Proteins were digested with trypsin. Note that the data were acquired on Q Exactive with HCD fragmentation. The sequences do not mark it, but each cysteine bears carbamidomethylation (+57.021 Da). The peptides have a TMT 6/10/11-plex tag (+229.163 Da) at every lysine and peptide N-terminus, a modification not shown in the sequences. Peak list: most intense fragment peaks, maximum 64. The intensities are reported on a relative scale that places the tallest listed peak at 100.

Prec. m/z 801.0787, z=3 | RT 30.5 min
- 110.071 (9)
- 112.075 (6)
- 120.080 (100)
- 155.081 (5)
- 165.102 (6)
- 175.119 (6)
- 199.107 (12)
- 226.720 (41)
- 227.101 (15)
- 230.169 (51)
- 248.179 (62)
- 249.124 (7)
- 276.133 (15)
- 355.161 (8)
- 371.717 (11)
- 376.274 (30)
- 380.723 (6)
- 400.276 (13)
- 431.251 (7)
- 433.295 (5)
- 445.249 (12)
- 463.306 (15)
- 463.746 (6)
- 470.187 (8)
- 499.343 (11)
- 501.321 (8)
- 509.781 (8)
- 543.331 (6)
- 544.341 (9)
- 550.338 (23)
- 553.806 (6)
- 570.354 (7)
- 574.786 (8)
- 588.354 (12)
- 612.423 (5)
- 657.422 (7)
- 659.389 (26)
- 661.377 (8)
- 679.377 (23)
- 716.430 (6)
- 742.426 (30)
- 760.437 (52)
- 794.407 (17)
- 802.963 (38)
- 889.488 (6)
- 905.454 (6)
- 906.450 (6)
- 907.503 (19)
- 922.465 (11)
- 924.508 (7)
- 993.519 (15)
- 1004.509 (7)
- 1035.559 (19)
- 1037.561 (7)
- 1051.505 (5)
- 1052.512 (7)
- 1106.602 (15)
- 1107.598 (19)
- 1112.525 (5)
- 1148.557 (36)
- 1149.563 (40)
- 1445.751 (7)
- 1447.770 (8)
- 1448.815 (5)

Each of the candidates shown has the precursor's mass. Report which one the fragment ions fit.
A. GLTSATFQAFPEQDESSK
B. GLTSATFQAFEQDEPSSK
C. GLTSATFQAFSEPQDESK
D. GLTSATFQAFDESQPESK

GLTSATFQAFPEQDESSK, choice A.

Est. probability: 99%
Assignments: 376.274 y1; 463.306 y2; 550.338 y3; 679.377 y4; 794.407 y5; 922.465 y6; 1051.505 y7; 1148.557 y8; 574.786 y8^2+; 400.276 b2; 501.321 b3; 588.354 b4; 659.389 b5; 760.437 b6; 907.503 b7; 1035.559 b8; 1106.602 b9; 661.377 y4-H2O; 742.426 b6-H2O; 889.488 b7-H2O; 199.107 internal PE-CO; 227.101 internal PE; 249.124 internal TF; 276.133 internal FQ; 355.161 internal PEQ; 470.187 internal PEQD; 120.080 F immonium; 230.169 intact tag; 1107.598 b9 iso1; 1149.563 y8 iso1